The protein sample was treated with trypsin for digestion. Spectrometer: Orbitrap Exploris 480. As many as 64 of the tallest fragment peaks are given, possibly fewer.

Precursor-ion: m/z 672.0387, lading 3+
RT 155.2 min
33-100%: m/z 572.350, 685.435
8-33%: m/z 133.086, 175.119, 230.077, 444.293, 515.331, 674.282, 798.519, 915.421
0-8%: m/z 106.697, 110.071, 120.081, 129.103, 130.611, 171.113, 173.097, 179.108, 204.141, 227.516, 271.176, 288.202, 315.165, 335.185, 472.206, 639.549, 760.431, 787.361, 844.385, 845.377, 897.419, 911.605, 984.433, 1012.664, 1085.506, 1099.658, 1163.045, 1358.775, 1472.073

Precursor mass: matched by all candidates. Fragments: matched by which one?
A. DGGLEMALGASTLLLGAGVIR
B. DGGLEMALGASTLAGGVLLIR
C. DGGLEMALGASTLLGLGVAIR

Choose A, DGGLEMALGASTLLLGAGVIR.

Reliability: firm, 99%
Peak labels: 175.119 -> y1, 288.202 -> y2, 444.293 -> y4, 515.331 -> y5, 572.350 -> y6, 685.435 -> y7, 798.519 -> y8, 911.605 -> y9, 1012.664 -> y10, 230.077 -> b3, 472.206 -> b5, 674.282 -> b7, 787.361 -> b8, 844.385 -> b9, 915.421 -> b10, 271.176 -> y2-NH3, 897.419 -> b10-H2O, 984.433 -> b11-H2O, 1085.506 -> b12-H2O, 171.113 -> internal GL